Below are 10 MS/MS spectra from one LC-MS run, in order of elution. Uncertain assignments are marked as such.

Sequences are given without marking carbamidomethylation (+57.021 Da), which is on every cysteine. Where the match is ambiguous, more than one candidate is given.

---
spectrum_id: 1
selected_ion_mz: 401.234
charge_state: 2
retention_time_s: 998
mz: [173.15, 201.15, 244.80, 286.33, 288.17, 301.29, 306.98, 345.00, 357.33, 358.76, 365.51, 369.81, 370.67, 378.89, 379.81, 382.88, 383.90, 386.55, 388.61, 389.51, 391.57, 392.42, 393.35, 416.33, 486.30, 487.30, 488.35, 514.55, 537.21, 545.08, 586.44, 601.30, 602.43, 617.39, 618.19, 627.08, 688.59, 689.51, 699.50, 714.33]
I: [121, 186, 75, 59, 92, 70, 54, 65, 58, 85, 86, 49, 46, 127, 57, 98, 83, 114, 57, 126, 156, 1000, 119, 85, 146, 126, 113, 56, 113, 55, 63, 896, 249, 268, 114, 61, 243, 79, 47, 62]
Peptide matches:
1. LSNAQLR (90%)
Mods: none
Elemental formula: C33H60N12O11
Cleavages seen: 4 of 6
Source protein: Mitochondrial processing peptidase, beta subunit, putative (Tb05.28F8.230, Q57W51)
Residues whose order the peaks leave open: N3-A4, L6-R7
Ion assignments:
m/z 392.42: p-H2O++
m/z 601.30: y5
m/z 602.43: y5 13C
m/z 688.59: y6
m/z 201.15: b2
m/z 173.15: a2
m/z 288.17: y2
m/z 416.33: y3
m/z 689.51: y6 13C
m/z 301.29: y5++
m/z 345.00: y6++

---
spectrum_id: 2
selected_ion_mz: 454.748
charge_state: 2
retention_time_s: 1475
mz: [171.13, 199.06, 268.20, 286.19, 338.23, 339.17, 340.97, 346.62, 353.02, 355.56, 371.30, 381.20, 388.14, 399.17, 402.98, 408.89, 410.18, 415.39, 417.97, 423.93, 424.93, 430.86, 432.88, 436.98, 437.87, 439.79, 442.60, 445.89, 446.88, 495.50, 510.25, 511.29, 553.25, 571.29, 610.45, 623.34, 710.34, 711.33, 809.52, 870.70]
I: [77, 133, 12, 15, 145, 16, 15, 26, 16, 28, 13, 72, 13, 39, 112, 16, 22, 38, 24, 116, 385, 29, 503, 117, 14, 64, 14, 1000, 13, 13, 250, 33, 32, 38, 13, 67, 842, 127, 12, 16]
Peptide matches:
1. VVSLGDYR (90%)
Mods: none
Elemental formula: C40H65N11O13
Cleavages seen: 4 of 7
Source protein: Nucleolar protein 56 (Tb08.10J17.600, Q580Z5)
Residues whose order the peaks leave open: G5-D6, Y7-R8
Ion assignments:
m/z 445.89: p-H2O++
m/z 710.34: y6
m/z 510.25: y4
m/z 338.23: y2
m/z 199.06: b2
m/z 711.33: y6 13C
m/z 171.13: a2
m/z 381.20: b4-H2O
m/z 623.34: y5
m/z 399.17: b4
m/z 571.29: b6
m/z 511.29: y4 13C
m/z 553.25: b6-H2O
m/z 286.19: b3
m/z 268.20: b3-H2O

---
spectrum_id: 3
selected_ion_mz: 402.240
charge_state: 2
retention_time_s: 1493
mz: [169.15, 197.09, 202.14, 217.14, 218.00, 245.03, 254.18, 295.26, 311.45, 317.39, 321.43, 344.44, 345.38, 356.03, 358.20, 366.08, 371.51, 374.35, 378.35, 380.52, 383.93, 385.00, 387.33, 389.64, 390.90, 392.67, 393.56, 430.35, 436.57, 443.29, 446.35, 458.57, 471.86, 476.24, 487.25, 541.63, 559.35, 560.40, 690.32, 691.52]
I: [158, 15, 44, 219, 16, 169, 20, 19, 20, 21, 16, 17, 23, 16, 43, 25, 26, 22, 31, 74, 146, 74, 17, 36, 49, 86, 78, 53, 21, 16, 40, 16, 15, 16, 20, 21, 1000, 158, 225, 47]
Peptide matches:
1. IMELVAK (80%)
2. other (20%)
Ion assignments:
m/z 559.35: y5
m/z 690.32: y6
m/z 217.14: a2
m/z 245.03: b2
m/z 560.40: y5 13C
m/z 430.35: y4
m/z 374.35: b3
m/z 317.39: y3
m/z 487.25: b4

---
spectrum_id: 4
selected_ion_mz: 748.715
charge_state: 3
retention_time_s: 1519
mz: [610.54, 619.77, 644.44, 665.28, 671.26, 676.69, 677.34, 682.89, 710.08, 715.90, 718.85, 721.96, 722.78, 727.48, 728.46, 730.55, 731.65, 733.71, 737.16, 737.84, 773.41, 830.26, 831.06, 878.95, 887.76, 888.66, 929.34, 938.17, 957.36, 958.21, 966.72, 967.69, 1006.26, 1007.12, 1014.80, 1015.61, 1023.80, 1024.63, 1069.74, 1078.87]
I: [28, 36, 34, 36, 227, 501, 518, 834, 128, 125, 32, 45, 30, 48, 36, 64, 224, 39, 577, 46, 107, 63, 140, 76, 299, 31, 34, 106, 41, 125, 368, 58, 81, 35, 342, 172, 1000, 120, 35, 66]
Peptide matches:
1. VVNGTNNGDSVTLEVEQAGGKR (90%)
Mods: none
Elemental formula: C91H154N30O36
Cleavages seen: 6 of 21
Source protein: Dihydrolipoyl dehydrogenase (Tb11.01.8470, Q381B3)
Residues whose order the peaks leave open: G8-R22
Ion assignments:
m/z 1023.80: y20++
m/z 682.89: y20+++
m/z 966.72: y19++
m/z 887.76: y17++
m/z 671.26: a7
m/z 715.90: y21+++
m/z 773.41: y15++
m/z 938.17: y18++
m/z 727.48: y7-H2O

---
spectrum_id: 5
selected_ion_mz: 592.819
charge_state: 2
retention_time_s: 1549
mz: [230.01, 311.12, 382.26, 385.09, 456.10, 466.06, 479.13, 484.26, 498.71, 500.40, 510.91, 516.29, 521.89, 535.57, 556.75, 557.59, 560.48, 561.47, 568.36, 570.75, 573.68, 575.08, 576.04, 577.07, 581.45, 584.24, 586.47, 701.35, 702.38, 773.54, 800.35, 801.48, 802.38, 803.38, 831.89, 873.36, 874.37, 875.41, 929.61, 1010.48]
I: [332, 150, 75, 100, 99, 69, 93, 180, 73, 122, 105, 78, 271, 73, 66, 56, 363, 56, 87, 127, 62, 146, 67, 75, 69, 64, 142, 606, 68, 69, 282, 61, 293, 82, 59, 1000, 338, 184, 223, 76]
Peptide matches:
1. AAIEVDPSNIR (99%)
Mods: none
Elemental formula: C50H85N15O18
Cleavages seen: 6 of 10
Source protein: TPR-repeat-containing chaperone protein DNAJ, putative (Tb10.70.2300, Q38BB1)
Residues whose order the peaks leave open: P7-I10
Ion assignments:
m/z 701.35: y6
m/z 800.35: y7
m/z 521.89: y9++
m/z 929.61: y8
m/z 484.26: b5
m/z 586.47: y5
m/z 385.09: b4
m/z 568.36: y5-H2O
m/z 1010.48: b10
m/z 581.45: b6-H2O
m/z 466.06: b5-H2O
m/z 702.38: y6 13C
m/z 801.48: y7 13C

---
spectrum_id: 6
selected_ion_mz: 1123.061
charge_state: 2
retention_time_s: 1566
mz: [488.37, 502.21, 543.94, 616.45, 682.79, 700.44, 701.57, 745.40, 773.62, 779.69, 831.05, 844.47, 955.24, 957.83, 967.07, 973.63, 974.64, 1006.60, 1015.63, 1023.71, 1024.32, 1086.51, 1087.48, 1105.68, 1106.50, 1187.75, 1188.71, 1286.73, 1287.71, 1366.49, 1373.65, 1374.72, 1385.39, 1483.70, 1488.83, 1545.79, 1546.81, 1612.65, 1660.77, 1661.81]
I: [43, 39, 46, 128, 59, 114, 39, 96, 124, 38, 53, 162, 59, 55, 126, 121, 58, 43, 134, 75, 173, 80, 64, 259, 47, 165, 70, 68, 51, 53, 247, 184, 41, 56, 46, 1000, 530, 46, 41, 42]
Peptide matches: no confident match

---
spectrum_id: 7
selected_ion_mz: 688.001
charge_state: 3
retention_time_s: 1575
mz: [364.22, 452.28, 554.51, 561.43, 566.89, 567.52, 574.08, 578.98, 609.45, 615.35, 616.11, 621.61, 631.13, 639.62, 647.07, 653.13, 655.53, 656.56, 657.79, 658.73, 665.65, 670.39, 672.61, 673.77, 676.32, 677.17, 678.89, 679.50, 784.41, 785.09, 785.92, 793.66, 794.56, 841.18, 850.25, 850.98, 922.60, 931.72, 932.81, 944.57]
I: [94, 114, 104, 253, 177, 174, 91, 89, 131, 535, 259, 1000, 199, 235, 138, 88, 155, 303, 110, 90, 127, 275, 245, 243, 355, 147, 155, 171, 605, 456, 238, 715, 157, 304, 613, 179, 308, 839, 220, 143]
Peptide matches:
1. SLYLCDNKFHTEELHR (90%)
Mods: only the fixed ones
Elemental formula: C90H136N26O28S
Cleavages seen: 6 of 15
Source protein: Eukaryotic peptide chain release factor subunit 1 (ERF1, Q9NAX8)
Residues whose order the peaks leave open: S1-L2, C5-H10, T11-E12, E13-H15
Ion assignments:
m/z 621.61: y14+++
m/z 931.72: y14++
m/z 793.66: y12++
m/z 850.25: y13++
m/z 784.41: y6
m/z 944.57: b15++
m/z 554.51: y4
m/z 364.22: b3

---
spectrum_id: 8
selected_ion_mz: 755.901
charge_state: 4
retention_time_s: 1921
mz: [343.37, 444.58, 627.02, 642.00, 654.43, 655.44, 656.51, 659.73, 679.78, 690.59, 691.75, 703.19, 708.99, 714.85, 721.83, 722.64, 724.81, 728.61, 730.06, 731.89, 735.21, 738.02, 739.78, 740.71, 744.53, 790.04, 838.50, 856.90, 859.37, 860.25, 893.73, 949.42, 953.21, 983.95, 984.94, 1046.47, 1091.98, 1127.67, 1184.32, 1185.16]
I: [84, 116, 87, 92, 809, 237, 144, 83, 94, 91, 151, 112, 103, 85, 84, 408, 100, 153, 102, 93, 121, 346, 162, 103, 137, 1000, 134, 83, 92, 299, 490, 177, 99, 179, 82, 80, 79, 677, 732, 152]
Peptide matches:
1. KIDITGKPM(ox)VM(ox)IGYGSGDASEAIPITPVK (90%)
Mods: oxidation on M9 and oxidation on M11
Elemental formula: C133H222N32O43S2
Cleavages seen: 7 of 28
Source protein: Hydroxymethylglutaryl-CoA synthase (Tb08.11J15.640, Q57YL2)
Residues whose order the peaks leave open: K1-G13, G15-A19, S20-E21, P24-T26, P27-K29
Ion assignments:
m/z 790.04: b23+++
m/z 654.43: y6
m/z 1184.32: b23++
m/z 1127.67: b22++
m/z 893.73: b26+++
m/z 655.44: y6 13C
m/z 983.95: b19++
m/z 728.61: b21+++ or a7
m/z 838.50: y8
m/z 708.99: b13++
m/z 343.37: y3
m/z 721.83: y15++
m/z 1091.98: b21++

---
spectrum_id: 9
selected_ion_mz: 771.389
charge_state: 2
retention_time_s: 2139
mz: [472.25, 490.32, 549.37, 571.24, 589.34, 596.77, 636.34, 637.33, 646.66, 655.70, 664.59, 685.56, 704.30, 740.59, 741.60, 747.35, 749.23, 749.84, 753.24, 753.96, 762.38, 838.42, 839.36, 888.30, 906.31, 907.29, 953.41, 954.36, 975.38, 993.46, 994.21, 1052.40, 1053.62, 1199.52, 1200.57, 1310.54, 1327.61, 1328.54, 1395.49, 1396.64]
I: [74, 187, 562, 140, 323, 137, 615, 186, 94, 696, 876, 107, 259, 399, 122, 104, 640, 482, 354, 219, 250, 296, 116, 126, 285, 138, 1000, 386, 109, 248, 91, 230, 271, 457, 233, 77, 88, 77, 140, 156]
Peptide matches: unidentified

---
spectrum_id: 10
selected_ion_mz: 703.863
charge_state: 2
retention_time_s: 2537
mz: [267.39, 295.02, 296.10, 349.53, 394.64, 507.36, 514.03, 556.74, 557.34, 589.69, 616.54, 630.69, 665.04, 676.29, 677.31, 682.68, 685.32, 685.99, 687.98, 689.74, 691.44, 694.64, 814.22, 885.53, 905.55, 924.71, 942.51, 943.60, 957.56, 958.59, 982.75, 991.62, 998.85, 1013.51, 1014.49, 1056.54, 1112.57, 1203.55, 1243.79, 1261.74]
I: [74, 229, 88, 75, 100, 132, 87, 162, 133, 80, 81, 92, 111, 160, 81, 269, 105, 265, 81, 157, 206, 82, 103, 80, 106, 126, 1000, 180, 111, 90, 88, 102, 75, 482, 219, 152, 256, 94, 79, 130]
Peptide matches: no reliable match

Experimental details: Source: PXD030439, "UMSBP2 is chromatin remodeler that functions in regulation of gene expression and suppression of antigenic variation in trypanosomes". organism=Trypanosoma brucei. Sample conditions: material: cell lysate; treatment: affinity pull-down with TbUMSBP2 bait; extract: high-salt eluate, SDS-PAGE gel band, tryptic digest. Digestion: trypsin. Instrument = LTQ Orbitrap; fragmentation = CID. MS2 resolution: low (0.5 m/z tolerance).